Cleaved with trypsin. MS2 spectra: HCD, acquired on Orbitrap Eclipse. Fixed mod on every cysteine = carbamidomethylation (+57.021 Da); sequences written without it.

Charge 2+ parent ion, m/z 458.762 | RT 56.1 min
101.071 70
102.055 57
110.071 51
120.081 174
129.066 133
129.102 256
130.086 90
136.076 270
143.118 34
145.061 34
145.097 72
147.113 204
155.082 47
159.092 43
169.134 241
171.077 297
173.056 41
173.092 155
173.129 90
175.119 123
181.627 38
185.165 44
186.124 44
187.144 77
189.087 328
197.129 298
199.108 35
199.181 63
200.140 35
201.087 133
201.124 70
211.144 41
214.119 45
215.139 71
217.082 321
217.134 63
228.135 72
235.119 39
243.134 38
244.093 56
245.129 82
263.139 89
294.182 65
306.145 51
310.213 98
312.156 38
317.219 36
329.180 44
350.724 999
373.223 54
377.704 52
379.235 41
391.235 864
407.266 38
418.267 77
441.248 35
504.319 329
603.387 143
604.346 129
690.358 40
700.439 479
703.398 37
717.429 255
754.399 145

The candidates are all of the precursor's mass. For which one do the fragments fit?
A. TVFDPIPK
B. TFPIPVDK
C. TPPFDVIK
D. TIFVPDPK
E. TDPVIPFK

Candidate E. The counts of b and y ions that match are 2 for A, 1 for B, 2 for C, 2 for D and 8 for E.

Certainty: 99%
Annotated peaks:
  120.08 imm(F)
  129.10 y1-H2O
  130.09 y1-NH3
  147.11 y1
  169.13 internal PV-CO
  189.09 a2
  197.13 internal PV
  211.14 internal IP
  217.08 b2
  217.13 internal PF-CO
  245.13 internal PF
  294.18 y2
  310.21 internal PVI
  312.16 internal DPV
  350.72 y6^2+
  373.22 y3-H2O
  391.24 y3
  407.27 internal PVIP
  504.32 y4
  603.39 y5
  700.44 y6